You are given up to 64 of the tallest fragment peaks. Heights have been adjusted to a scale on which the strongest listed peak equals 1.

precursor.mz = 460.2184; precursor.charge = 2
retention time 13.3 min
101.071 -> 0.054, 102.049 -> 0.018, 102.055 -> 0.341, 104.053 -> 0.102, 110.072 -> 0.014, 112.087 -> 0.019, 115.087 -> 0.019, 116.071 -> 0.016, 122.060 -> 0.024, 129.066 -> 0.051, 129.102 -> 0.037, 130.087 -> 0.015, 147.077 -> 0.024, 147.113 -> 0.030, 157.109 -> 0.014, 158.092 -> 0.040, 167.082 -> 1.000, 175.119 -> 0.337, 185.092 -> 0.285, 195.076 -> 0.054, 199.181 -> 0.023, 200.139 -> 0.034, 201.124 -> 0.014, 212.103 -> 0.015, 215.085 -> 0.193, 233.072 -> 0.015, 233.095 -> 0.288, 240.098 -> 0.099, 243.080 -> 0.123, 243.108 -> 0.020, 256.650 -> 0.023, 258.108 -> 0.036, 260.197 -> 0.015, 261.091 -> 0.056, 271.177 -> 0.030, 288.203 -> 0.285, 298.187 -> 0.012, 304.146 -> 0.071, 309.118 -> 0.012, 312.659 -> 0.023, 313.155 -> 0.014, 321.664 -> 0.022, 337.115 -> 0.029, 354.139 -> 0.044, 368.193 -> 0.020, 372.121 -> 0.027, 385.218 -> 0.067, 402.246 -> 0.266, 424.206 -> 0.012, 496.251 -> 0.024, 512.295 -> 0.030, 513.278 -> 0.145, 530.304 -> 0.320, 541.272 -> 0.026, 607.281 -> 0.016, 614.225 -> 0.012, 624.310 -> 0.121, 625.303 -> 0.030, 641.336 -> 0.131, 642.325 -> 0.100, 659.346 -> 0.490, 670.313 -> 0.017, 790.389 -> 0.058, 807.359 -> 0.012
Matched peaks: 659.346 is y5; 102.055 is a1; 175.119 is y1; 530.304 is y4; 233.095 is a2; 288.203 is y2; 402.246 is y3; 513.278 is y4-NH3; 641.336 is y5-H2O; 243.080 is b2-H2O; 104.053 is imm M; 642.325 is y5-NH3; 240.098 is internal EQ-H2O; 385.218 is y3-NH3; 790.389 is y6; 261.091 is b2; 101.071 is imm Q; 158.092 is y1-NH3; 258.108 is internal EQ; 512.295 is y4-H2O; 271.177 is y2-NH3; 372.121 is b3-H2O; 321.664 is y5-NH3++; 243.108 is internal QN; 112.087 is imm R-NH3; 157.109 is y1-H2O; 614.225 is b5-H2O
Peptide call: EMEQNLR, probability 99%
Modifications: none; Chemical formula: C36H62N12O14S; Theoretical neutral mass: 918.4229 Da; Precursor error: -0.7 ppm; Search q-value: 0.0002; Protein match: Keratin, type I cytoskeletal 9 (KRT9, P35527); Residues: 244-250; Observed mass: 918.422 Da

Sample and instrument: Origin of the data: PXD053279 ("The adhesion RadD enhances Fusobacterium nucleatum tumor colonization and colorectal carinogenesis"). Source organism: Homo sapiens. Surface biotinylated F. nucleatum membrane proteins were bound to streptavidin agarose and incubated with HCT116 membrane proteins. Eluates were reduced, alkylated and trypsin digested, then analysed on a Q Exactive HF. Experimental condition: strain: HCT116 (prey membrane proteins); material: streptavidin pull-down eluate; genotype: radD deletion F. nucleatum bait; treatment: bait: biotinylated F. nucleatum membrane proteins. Digestion: trypsin. Note that the data were acquired on Q Exactive HF with HCD fragmentation.